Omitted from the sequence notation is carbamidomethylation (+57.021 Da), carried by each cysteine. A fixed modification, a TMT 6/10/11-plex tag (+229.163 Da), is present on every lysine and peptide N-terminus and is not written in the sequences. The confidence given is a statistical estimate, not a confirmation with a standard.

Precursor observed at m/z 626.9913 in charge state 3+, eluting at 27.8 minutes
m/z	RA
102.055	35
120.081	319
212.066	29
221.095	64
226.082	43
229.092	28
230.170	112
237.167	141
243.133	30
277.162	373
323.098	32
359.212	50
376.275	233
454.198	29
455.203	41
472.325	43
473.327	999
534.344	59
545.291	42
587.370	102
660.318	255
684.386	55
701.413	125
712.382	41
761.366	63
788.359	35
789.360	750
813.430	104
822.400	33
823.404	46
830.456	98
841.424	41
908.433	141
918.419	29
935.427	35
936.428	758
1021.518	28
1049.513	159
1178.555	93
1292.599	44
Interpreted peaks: y1 +K = 376.28, y2 +P = 473.33, y2^2 = 237.17, y3 +N = 587.37, y4 +N = 701.41, y5 +E = 830.46, b1 +E = 359.21, b2 +W = 545.29, b3 +D = 660.32, b4 +E = 789.36, b5 +F = 936.43, b6 +I = 1049.51, b7 +E = 1178.56, b8 +N = 1292.60, y4-NH3 = 684.39, y5-NH3 = 813.43, b5-H2O = 918.42, a4 = 761.37, a5 = 908.43, a6 = 1021.52, NN internal = 229.09, IE internal = 243.13, immonium E = 102.06, immonium F = 120.08, whole tag = 230.17
Peptide: EWDEFIENNPK (almost certain, 99%)
Modifications: only the fixed ones
Precursor mass error: -2.4 ppm
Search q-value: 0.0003
Species: Chaetomium thermophilum
Precursor neutral mass: 1877.952 Da

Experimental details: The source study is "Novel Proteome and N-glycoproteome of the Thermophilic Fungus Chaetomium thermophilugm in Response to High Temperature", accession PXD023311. The material is from Thermochaetoides thermophila. Recorded for this sample: strain: CGMCC 3.17990; material: mycelium; medium: CCM medium; time: 3 days growth; temperature: 30, 50 and 55 °C mixed in one TMT set; fraction: 6. The digesting enzyme was trypsin. Acquisition: HCD on Q Exactive Plus.